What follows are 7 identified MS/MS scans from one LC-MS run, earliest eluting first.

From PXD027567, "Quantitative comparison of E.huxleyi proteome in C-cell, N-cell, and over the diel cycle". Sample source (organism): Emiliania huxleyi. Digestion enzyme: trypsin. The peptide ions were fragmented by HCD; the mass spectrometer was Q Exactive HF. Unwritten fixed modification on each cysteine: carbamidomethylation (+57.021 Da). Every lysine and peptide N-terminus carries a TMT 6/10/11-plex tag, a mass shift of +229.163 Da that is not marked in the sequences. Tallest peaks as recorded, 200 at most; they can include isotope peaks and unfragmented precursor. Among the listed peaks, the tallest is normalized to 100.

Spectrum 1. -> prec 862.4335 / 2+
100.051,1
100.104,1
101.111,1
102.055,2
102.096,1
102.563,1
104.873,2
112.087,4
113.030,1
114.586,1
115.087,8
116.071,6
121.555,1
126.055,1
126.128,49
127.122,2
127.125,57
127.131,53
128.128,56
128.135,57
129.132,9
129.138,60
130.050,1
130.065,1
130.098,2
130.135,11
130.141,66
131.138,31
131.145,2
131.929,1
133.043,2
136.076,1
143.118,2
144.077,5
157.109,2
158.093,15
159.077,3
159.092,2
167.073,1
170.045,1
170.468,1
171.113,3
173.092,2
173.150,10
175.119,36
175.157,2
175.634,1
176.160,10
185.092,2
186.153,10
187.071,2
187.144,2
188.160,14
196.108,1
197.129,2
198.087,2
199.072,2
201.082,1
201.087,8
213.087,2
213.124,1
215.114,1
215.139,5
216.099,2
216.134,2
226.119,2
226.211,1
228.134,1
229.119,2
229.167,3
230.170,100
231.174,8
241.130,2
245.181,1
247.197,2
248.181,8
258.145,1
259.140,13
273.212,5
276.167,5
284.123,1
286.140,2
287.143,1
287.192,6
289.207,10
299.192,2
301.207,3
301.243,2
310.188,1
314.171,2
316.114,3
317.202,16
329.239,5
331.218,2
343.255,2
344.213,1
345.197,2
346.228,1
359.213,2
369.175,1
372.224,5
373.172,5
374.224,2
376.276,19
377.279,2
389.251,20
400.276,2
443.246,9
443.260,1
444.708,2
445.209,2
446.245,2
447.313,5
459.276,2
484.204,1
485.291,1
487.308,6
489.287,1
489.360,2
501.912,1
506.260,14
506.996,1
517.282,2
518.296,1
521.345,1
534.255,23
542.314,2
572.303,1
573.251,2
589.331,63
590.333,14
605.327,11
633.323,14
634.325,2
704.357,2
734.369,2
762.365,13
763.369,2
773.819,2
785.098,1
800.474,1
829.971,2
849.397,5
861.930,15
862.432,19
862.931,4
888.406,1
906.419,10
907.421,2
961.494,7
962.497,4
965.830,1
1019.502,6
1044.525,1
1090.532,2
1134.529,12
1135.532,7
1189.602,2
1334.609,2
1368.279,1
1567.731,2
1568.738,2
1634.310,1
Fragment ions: 175.119 -> y1 | 276.167 -> y2 | 389.251 -> y3 | 518.296 -> y4 | 589.331 -> y5 | 704.357 -> y6 | 961.494 -> y9 | 1090.532 -> y10 | 1189.602 -> y11 | 317.202 -> b1 | 374.224 -> b2 | 534.255 -> b3 | 633.323 -> b4 | 762.365 -> b5 | 849.397 -> b6 | 906.419 -> b7 | 1019.502 -> b8 | 1134.529 -> b9 | 1334.609 -> b11 | 157.109 -> y1-H2O | 158.093 -> y1-NH3 | 259.140 -> y2-NH3 | 372.224 -> y3-NH3 | 572.303 -> y5-NH3 | 888.406 -> b7-H2O | 289.207 -> a1 | 346.228 -> a2 | 506.260 -> a3 | 605.327 -> a4 | 734.369 -> a5 | 861.930 -> p^2 | 143.118 -> internal GL-CO | 159.077 -> internal DA-CO | 171.113 -> internal GL | 173.092 -> internal AE-CO | 187.071 -> internal DA | 187.144 -> internal LT-CO | 197.129 -> internal LT-H2O | 201.087 -> internal AE | 215.139 -> internal LT | 229.119 -> internal VE | 258.145 -> internal SGL | 286.140 -> internal GLD | 314.171 -> internal AEL | 316.114 -> internal DAE | 373.172 -> internal VESG | 102.055 -> imm. E | 112.087 -> imm. R-NH3 | 133.043 -> imm. C(cam) | 230.170 -> whole tag | 126.128 -> reporter ion | 127.122 -> reporter ion | 127.125 -> reporter ion | 127.131 -> reporter ion | 128.128 -> reporter ion | 128.135 -> reporter ion | 129.132 -> reporter ion | 129.138 -> reporter ion | 130.135 -> reporter ion | 130.141 -> reporter ion | 131.138 -> reporter ion | 131.145 -> reporter ion | 231.174 -> whole tag 13C | 590.333 -> y5 13C | 634.325 -> b4 13C | 763.369 -> b5 13C | 862.432 -> p^2 13C | 862.931 -> p^2 13C2 | 907.421 -> b7 13C | 962.497 -> y9 13C | 1135.532 -> b9 13C
Rank 1: SGCVESGLDAELTR as its M+1 isotope
Match probability: 99%

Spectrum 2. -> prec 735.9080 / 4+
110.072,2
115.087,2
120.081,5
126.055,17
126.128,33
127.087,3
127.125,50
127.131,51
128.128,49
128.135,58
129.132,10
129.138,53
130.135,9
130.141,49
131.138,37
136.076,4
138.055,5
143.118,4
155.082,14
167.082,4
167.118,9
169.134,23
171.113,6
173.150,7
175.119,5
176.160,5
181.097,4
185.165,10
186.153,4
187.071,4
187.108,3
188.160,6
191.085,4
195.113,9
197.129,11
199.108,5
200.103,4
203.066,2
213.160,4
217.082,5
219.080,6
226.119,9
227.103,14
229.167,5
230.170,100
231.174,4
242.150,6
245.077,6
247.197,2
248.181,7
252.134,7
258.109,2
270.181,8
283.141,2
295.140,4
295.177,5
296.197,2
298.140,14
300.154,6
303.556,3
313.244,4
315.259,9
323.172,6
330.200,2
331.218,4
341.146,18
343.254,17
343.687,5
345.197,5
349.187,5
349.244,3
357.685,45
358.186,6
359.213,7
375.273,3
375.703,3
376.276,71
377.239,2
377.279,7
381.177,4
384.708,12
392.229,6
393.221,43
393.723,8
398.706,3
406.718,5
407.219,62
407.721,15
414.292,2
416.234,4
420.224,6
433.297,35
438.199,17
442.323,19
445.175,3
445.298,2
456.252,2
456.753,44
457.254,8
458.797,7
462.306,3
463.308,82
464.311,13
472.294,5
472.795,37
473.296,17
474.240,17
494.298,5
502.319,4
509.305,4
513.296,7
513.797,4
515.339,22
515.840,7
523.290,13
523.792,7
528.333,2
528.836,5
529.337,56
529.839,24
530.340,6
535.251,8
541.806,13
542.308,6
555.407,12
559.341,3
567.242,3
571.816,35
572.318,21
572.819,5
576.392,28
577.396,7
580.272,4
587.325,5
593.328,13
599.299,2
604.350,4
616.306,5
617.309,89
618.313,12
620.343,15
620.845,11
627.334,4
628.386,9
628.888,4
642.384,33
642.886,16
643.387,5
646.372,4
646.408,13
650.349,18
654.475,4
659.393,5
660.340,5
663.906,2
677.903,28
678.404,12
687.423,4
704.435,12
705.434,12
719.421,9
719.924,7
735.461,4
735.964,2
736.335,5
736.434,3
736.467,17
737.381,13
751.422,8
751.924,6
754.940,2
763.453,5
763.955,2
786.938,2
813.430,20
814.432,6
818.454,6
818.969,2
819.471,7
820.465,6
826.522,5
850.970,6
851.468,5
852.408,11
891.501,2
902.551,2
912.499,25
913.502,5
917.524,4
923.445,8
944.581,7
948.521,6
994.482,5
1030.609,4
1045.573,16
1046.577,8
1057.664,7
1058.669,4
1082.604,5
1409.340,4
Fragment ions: 376.276 -> y1 | 463.308 -> y2 | 576.392 -> y3 | 705.434 -> y4 | 891.501 -> y6 | 948.521 -> y7 | 1045.573 -> y8 | 523.290 -> y8^2 | 571.816 -> y9^2 | 620.343 -> y10^2 | 359.213 -> b1 | 474.240 -> b2 | 587.325 -> b3 | 944.581 -> b4 | 472.795 -> b4^2 | 1057.664 -> b5 | 529.337 -> b5^2 | 642.384 -> b7^2 | 677.903 -> b8^2 | 751.422 -> b9^2 | 786.938 -> b10^2 | 850.970 -> b11^2 | 445.298 -> y2-H2O | 687.423 -> y4-H2O | 331.218 -> a1 | 226.119 -> internal PGA | 252.134 -> internal PPG | 298.140 -> internal PEA | 323.172 -> internal QPP | 341.146 -> internal PGAD | 349.187 -> internal PPPG | 420.224 -> internal QPPP | 438.199 -> internal PPGAD | 445.175 -> internal PEAM(ox) | 535.251 -> internal PPPGAD | 567.242 -> internal PPGADE | 230.170 -> whole tag | 126.128 -> reporter ion | 127.125 -> reporter ion | 127.131 -> reporter ion | 128.128 -> reporter ion | 128.135 -> reporter ion | 129.132 -> reporter ion | 129.138 -> reporter ion | 130.135 -> reporter ion | 130.141 -> reporter ion | 131.138 -> reporter ion | 231.174 -> whole tag 13C | 377.279 -> y1 13C | 464.311 -> y2 13C | 473.296 -> b4^2 13C | 523.792 -> y8^2 13C | 529.839 -> b5^2 13C | 530.340 -> b5^2 13C2 | 572.318 -> y9^2 13C | 572.819 -> y9^2 13C2 | 577.396 -> y3 13C | 620.845 -> y10^2 13C | 642.886 -> b7^2 13C | 643.387 -> b7^2 13C2 | 678.404 -> b8^2 13C | 751.924 -> b9^2 13C | 851.468 -> b11^2 13C | 1046.577 -> y8 13C | 1058.669 -> b5 13C
Rank 1: EDLKIPEAM(ox)AQPPPGADELSK as its M+1 isotope
Match probability: 99%

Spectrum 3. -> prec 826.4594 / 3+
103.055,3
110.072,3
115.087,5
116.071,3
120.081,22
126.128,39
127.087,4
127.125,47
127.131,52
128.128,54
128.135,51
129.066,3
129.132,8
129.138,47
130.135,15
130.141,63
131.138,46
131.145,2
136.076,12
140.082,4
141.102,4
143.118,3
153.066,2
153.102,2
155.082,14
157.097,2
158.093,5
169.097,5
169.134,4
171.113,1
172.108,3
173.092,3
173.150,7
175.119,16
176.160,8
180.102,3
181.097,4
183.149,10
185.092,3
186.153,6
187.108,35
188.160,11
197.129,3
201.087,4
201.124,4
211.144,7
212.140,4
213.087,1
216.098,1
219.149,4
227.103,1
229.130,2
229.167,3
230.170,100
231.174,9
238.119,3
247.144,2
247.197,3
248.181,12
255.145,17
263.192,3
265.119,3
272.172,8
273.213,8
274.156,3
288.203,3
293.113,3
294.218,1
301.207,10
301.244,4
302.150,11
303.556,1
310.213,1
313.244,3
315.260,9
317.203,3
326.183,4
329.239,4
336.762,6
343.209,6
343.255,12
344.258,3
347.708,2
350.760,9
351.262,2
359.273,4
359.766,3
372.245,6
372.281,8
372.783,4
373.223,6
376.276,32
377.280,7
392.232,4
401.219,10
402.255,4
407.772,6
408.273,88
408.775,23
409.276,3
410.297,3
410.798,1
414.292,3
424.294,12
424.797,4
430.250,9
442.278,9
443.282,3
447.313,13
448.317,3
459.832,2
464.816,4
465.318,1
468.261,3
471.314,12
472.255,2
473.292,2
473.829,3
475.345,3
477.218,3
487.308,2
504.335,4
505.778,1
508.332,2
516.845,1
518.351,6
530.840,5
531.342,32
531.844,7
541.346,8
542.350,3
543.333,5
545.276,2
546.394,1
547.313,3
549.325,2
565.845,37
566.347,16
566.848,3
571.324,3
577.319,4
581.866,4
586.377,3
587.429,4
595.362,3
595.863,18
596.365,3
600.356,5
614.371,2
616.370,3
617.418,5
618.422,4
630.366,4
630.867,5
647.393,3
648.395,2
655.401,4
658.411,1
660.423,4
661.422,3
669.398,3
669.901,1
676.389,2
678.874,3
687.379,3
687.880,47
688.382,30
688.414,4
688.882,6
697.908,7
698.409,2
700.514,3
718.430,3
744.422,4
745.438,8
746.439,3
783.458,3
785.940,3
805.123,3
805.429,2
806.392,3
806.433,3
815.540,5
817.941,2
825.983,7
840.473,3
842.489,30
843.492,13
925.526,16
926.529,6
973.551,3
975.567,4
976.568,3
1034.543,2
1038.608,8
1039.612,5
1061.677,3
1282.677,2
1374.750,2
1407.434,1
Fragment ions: 175.119 -> y1 | 272.172 -> y2 | 343.209 -> y3 | 172.108 -> y3^2 | 442.278 -> y4 | 541.346 -> y5 | 688.414 -> y6 | 745.438 -> y7 | 373.223 -> y7^2 | 842.489 -> y8 | 343.255 -> b1 | 700.514 -> b2 | 350.760 -> b2^2 | 815.540 -> b3 | 408.273 -> b3^2 | 464.816 -> b4^2 | 508.332 -> b5^2 | 565.845 -> b6^2 | 630.366 -> b7^2 | 1374.750 -> b8 | 687.880 -> b8^2 | 744.422 -> b9^2 | 817.941 -> b10^2 | 158.093 -> y1-NH3 | 255.145 -> y2-NH3 | 326.183 -> y3-NH3 | 925.526 -> y9-CH4SO | 1038.608 -> y10-CH4SO | 1282.677 -> y12-CH4SO | 678.874 -> b8-H2O^2 | 315.260 -> a1 | 302.150 -> internal PGF | 401.219 -> internal PGFV | 571.324 -> internal PGFVVA | 586.377 -> internal KDI | 120.081 -> imm. F | 230.170 -> whole tag | 126.128 -> reporter ion | 127.125 -> reporter ion | 127.131 -> reporter ion | 128.128 -> reporter ion | 128.135 -> reporter ion | 129.132 -> reporter ion | 129.138 -> reporter ion | 130.135 -> reporter ion | 130.141 -> reporter ion | 131.138 -> reporter ion | 131.145 -> reporter ion | 231.174 -> whole tag 13C | 344.258 -> b1 13C | 351.262 -> b2^2 13C | 408.775 -> b3^2 13C | 409.276 -> b3^2 13C2 | 443.282 -> y4 13C | 465.318 -> b4^2 13C | 542.350 -> y5 13C | 566.347 -> b6^2 13C | 566.848 -> b6^2 13C2 | 630.867 -> b7^2 13C | 688.382 -> b8^2 13C | 688.882 -> b8^2 13C2 | 746.439 -> y7 13C | 843.492 -> y8 13C | 926.529 -> y9-CH4SO 13C | 1039.612 -> y10-CH4SO 13C
Rank 1: LKDISDEDIM(ox)PGFVVAPR as its M+1 isotope
Match probability: 99%

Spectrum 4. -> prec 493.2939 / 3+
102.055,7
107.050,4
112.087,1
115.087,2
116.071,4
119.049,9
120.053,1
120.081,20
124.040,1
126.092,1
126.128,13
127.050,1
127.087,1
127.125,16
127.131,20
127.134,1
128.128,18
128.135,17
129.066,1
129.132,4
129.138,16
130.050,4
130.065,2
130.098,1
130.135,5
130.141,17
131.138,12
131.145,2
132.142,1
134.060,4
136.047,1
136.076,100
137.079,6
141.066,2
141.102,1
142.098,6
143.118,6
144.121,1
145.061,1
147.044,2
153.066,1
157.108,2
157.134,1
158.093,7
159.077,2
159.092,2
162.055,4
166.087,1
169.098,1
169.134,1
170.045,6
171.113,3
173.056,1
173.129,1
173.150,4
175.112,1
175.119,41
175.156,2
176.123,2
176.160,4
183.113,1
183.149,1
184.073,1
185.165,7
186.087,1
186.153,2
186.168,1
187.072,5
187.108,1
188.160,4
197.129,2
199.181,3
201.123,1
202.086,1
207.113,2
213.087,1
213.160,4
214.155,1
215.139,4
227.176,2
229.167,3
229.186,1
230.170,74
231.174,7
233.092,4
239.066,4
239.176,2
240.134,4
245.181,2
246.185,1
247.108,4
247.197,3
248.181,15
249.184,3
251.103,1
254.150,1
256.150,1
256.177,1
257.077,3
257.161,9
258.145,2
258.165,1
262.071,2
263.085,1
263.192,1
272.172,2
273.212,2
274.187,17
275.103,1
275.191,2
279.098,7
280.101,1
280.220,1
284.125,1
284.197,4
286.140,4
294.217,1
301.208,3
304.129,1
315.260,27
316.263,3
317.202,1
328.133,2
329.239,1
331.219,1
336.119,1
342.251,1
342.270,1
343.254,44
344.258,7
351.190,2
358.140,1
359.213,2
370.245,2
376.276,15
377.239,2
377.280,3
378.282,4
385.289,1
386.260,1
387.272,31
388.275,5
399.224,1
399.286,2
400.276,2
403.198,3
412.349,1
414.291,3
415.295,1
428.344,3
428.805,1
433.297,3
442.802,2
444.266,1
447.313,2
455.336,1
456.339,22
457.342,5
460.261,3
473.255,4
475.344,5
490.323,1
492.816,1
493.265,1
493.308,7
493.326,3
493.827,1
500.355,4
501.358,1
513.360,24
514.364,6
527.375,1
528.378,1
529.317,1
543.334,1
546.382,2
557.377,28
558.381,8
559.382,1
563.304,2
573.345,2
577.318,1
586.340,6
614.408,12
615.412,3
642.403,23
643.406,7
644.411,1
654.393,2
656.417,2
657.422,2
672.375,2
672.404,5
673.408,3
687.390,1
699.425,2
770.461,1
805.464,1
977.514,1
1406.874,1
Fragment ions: 175.119 -> y1 | 274.187 -> y2 | 387.272 -> y3 | 500.355 -> y4 | 557.377 -> y5 | 672.404 -> y6 | 343.254 -> b1 | 456.339 -> b2 | 513.360 -> b3 | 642.403 -> b4 | 805.464 -> b5 | 977.514 -> b7 | 157.108 -> y1-H2O | 158.093 -> y1-NH3 | 256.177 -> y2-H2O | 257.161 -> y2-NH3 | 370.245 -> y3-NH3 | 654.393 -> y6-H2O | 315.260 -> a1 | 428.344 -> a2 | 614.408 -> a4 | 143.118 -> internal IG-CO | 145.061 -> internal DG-CO | 159.077 -> internal GE-CO | 171.113 -> internal IG | 173.056 -> internal DG | 185.165 -> internal IV-CO | 187.072 -> internal GE | 199.181 -> internal LI-CO | 213.160 -> internal IV | 227.176 -> internal LI | 251.103 -> internal YD-CO | 279.098 -> internal YD | 284.197 -> internal GLI | 286.140 -> internal DGL | 336.119 -> internal YDG | 399.224 -> internal DGLI | 102.055 -> imm. E | 112.087 -> imm. R-NH3 | 136.076 -> imm. Y | 230.170 -> whole tag | 126.128 -> reporter ion | 127.125 -> reporter ion | 127.131 -> reporter ion | 127.134 -> reporter ion | 128.128 -> reporter ion | 128.135 -> reporter ion | 129.132 -> reporter ion | 129.138 -> reporter ion | 130.135 -> reporter ion | 130.141 -> reporter ion | 131.138 -> reporter ion | 131.145 -> reporter ion | 132.142 -> reporter ion 13C | 137.079 -> imm. Y 13C | 144.121 -> internal IG-CO 13C | 176.123 -> y1 13C | 186.168 -> internal IV-CO 13C | 231.174 -> whole tag 13C | 258.165 -> y2-NH3 13C | 275.191 -> y2 13C | 280.101 -> internal YD 13C | 316.263 -> a1 13C | 344.258 -> b1 13C | 388.275 -> y3 13C | 457.342 -> b2 13C | 501.358 -> y4 13C | 514.364 -> b3 13C | 558.381 -> y5 13C | 559.382 -> y5 13C2 | 615.412 -> a4 13C | 643.406 -> b4 13C | 644.411 -> b4 13C2 | 673.408 -> y6 13C
Rank 1: IIGEYDGLIVR as its M+1 isotope
Match probability: 99%

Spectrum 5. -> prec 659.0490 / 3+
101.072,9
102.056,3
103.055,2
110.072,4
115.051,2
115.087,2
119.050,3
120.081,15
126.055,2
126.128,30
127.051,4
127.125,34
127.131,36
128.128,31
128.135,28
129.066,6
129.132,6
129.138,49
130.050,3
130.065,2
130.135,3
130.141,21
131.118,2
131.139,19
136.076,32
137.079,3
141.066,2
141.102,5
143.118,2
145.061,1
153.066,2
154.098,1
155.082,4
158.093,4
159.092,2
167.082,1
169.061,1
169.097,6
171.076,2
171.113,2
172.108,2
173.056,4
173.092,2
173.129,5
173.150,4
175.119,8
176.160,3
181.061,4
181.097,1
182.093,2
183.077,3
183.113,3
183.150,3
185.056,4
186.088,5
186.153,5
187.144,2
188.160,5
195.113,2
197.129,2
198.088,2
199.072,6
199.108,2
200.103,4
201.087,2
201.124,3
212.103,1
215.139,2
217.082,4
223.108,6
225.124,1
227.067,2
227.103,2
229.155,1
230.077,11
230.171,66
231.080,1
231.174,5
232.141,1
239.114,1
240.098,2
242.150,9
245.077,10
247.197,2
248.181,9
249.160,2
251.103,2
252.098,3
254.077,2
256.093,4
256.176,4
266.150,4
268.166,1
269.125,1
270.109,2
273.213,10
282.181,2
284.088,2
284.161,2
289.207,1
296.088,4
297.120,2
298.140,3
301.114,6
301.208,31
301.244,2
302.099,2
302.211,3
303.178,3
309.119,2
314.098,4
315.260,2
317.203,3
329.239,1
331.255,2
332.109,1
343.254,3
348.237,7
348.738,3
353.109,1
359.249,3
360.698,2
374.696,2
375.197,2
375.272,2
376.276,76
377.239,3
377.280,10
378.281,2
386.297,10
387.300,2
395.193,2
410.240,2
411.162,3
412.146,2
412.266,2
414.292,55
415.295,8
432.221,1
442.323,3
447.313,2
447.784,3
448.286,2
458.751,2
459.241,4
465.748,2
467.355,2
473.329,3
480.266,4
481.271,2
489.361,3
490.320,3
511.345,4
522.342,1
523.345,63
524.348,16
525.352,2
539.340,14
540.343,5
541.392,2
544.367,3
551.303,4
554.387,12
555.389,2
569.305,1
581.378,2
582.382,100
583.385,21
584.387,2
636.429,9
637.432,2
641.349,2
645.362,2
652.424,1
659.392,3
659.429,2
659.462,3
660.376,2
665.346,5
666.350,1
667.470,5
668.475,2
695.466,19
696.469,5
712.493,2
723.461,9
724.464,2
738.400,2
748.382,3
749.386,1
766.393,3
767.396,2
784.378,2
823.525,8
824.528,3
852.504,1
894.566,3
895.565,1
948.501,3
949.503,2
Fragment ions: 376.276 -> y1 | 523.345 -> y2 | 636.429 -> y3 | 723.461 -> y4 | 852.504 -> y5 | 301.208 -> b1 | 414.292 -> b2 | 511.345 -> b3 | 582.382 -> b4 | 695.466 -> b5 | 823.525 -> b6 | 894.566 -> b7 | 359.249 -> y1-NH3 | 273.213 -> a1 | 386.297 -> a2 | 554.387 -> a4 | 667.470 -> a5 | 115.051 -> internal GG | 129.066 -> internal AG | 141.102 -> internal PA-CO | 145.061 -> internal GD-CO | 169.097 -> internal PA | 172.108 -> internal QA-CO | 173.056 -> internal GD | 173.129 -> internal SL-CO | 183.113 -> internal SL-H2O | 186.088 -> internal AGG | 199.072 -> internal ES-H2O | 200.103 -> internal QA | 201.124 -> internal SL | 217.082 -> internal ES | 227.067 -> internal DE-H2O | 230.077 -> internal GGD | 242.150 -> internal LQ | 245.077 -> internal DE | 282.181 -> internal LPA | 284.088 -> internal GDE-H2O | 301.114 -> internal AGGD | 302.099 -> internal GDE | 314.098 -> internal DES-H2O | 332.109 -> internal DES | 410.240 -> internal PALQ | 101.072 -> imm. Q | 102.056 -> imm. E | 120.081 -> imm. F | 230.171 -> whole tag | 126.128 -> reporter ion | 127.125 -> reporter ion | 127.131 -> reporter ion | 128.128 -> reporter ion | 128.135 -> reporter ion | 129.132 -> reporter ion | 129.138 -> reporter ion | 130.135 -> reporter ion | 130.141 -> reporter ion | 131.139 -> reporter ion | 231.080 -> internal GGD 13C | 231.174 -> whole tag 13C | 302.211 -> b1 13C | 377.280 -> y1 13C | 378.281 -> y1 13C2 | 387.300 -> a2 13C | 415.295 -> b2 13C | 524.348 -> y2 13C | 525.352 -> y2 13C2 | 555.389 -> a4 13C | 583.385 -> b4 13C | 584.387 -> b4 13C2 | 637.432 -> y3 13C | 668.475 -> a5 13C | 696.469 -> b5 13C | 724.464 -> y4 13C | 824.528 -> b6 13C | 895.565 -> b7 13C
Rank 1: ALPALQAGGDESLFK
Match probability: 99%

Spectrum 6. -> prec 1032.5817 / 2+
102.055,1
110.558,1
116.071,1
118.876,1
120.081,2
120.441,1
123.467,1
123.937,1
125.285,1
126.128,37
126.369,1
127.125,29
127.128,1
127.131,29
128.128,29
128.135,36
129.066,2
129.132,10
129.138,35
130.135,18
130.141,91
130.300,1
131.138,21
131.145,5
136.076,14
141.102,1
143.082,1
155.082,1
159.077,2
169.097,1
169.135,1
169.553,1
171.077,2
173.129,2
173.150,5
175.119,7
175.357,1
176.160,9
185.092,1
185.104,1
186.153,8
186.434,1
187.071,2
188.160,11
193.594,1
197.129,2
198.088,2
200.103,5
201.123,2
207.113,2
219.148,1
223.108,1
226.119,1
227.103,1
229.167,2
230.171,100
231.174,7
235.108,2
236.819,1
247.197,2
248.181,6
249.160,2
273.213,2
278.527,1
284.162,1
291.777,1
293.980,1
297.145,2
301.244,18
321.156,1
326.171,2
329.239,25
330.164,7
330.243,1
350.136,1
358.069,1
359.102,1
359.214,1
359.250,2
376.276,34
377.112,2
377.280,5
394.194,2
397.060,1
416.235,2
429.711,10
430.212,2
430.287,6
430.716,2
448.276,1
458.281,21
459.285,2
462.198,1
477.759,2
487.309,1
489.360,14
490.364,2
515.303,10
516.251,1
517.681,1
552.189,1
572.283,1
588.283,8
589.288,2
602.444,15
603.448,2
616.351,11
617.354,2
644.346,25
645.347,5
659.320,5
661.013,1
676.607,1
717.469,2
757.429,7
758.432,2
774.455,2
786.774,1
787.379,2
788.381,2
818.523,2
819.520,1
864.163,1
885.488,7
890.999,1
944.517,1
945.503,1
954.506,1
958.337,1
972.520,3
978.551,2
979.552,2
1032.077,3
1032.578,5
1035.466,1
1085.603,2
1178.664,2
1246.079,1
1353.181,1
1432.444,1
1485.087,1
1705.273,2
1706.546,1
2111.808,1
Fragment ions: 376.276 -> y1 | 489.360 -> y2 | 602.444 -> y3 | 717.469 -> y4 | 818.523 -> y5 | 978.551 -> y6 | 1178.664 -> y8 | 329.239 -> b1 | 458.281 -> b2 | 515.303 -> b3 | 644.346 -> b4 | 757.429 -> b5 | 885.488 -> b6 | 972.520 -> b7 | 1085.603 -> b8 | 359.250 -> y1-NH3 | 954.506 -> b7-H2O | 301.244 -> a1 | 430.287 -> a2 | 487.309 -> a3 | 616.351 -> a4 | 1032.077 -> p^2 | 330.164 -> internal TDI | 359.102 -> internal CTD-H2O | 377.112 -> internal CTD | 102.055 -> imm. E | 230.171 -> whole tag | 126.128 -> reporter ion | 127.125 -> reporter ion | 127.128 -> reporter ion | 127.131 -> reporter ion | 128.128 -> reporter ion | 128.135 -> reporter ion | 129.132 -> reporter ion | 129.138 -> reporter ion | 130.135 -> reporter ion | 130.141 -> reporter ion | 131.138 -> reporter ion | 131.145 -> reporter ion | 231.174 -> whole tag 13C | 330.243 -> b1 13C | 377.280 -> y1 13C | 459.285 -> b2 13C | 490.364 -> y2 13C | 603.448 -> y3 13C | 617.354 -> a4 13C | 645.347 -> b4 13C | 758.432 -> b5 13C | 819.520 -> y5 13C | 979.552 -> y6 13C | 1032.578 -> p^2 13C
Rank 1: VEGELQSICTDILK as its M+1 isotope
Match probability: 99%

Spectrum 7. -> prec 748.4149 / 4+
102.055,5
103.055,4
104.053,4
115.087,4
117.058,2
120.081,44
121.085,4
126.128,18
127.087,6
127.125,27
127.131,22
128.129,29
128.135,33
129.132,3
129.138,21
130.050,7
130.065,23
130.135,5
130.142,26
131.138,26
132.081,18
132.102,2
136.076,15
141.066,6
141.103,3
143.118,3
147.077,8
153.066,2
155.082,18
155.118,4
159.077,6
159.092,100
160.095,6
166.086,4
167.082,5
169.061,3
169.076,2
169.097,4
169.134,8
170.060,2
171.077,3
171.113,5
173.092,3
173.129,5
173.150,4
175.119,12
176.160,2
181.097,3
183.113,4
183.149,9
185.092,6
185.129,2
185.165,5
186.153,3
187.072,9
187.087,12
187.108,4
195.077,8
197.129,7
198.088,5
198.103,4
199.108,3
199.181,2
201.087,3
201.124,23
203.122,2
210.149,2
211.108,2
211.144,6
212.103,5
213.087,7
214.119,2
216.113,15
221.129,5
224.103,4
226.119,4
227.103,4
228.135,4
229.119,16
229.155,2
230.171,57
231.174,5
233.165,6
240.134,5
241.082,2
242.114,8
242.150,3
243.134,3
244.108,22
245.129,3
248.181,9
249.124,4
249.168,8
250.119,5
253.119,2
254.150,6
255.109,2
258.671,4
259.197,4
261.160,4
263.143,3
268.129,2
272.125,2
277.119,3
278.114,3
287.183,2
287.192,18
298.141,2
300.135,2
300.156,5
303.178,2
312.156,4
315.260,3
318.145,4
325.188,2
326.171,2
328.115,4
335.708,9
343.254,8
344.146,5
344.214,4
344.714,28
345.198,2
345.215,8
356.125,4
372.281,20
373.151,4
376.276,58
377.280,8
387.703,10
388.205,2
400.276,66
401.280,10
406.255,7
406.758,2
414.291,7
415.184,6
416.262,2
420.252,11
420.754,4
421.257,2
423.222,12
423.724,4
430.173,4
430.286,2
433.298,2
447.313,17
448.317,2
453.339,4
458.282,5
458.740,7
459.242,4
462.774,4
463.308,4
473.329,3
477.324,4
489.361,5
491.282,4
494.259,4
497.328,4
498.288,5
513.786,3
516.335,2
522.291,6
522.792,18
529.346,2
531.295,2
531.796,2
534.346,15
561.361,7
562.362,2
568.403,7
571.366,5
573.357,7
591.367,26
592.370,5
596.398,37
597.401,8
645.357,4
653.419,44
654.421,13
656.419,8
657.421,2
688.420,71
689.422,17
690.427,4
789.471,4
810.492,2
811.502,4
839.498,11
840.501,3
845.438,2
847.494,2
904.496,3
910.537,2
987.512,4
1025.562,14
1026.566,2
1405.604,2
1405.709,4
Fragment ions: 376.276 -> y1 | 447.313 -> y2 | 534.346 -> y3 | 591.367 -> y4 | 688.420 -> y5 | 344.714 -> y5^2 | 287.192 -> b1 | 400.276 -> b2 | 497.328 -> b3 | 596.398 -> b4 | 653.419 -> b5 | 839.498 -> b6 | 910.537 -> b7 | 1025.562 -> b8 | 430.286 -> y2-NH3 | 516.335 -> y3-H2O | 258.671 -> y3-H2O^2 | 573.357 -> y4-H2O | 287.183 -> y4-H2O^2 | 335.708 -> y5-H2O^2 | 259.197 -> a1 | 372.281 -> a2 | 568.403 -> a4 | 811.502 -> a6 | 127.087 -> internal PG-CO | 141.066 -> internal AS-H2O | 155.082 -> internal PG | 159.077 -> internal AS | 169.134 -> internal PV-CO | 173.129 -> internal TV-CO | 183.113 -> internal TV-H2O | 183.149 -> internal IP-CO | 187.072 -> internal AD | 197.129 -> internal PV | 201.124 -> internal TV | 211.144 -> internal IP | 216.113 -> internal GW-CO | 221.129 -> internal TF-CO | 224.103 -> internal PGS-H2O | 229.119 -> internal DI | 233.165 -> internal FI-CO | 242.114 -> internal PGS | 244.108 -> internal GW | 249.124 -> internal TF | 254.150 -> internal PVG | 261.160 -> internal FI | 300.156 -> internal ADI | 344.146 -> internal DID | 373.151 -> internal WAD | 415.184 -> internal ADID | 430.173 -> internal GWAD | 102.055 -> imm. E | 120.081 -> imm. F | 159.092 -> imm. W | 230.171 -> whole tag | 126.128 -> reporter ion | 127.125 -> reporter ion | 127.131 -> reporter ion | 128.129 -> reporter ion | 128.135 -> reporter ion | 129.132 -> reporter ion | 129.138 -> reporter ion | 130.135 -> reporter ion | 130.142 -> reporter ion | 131.138 -> reporter ion | 121.085 -> imm. F 13C | 160.095 -> imm. W 13C | 231.174 -> whole tag 13C | 345.215 -> y5^2 13C | 377.280 -> y1 13C | 401.280 -> b2 13C | 448.317 -> y2 13C | 592.370 -> y4 13C | 597.401 -> b4 13C | 654.421 -> b5 13C | 689.422 -> y5 13C | 690.427 -> y5 13C2 | 840.501 -> b6 13C | 1026.566 -> b8 13C
Rank 1: GIPVGWADIDASTFIVETTVPGSAK as its M+1 isotope
Match probability: 99%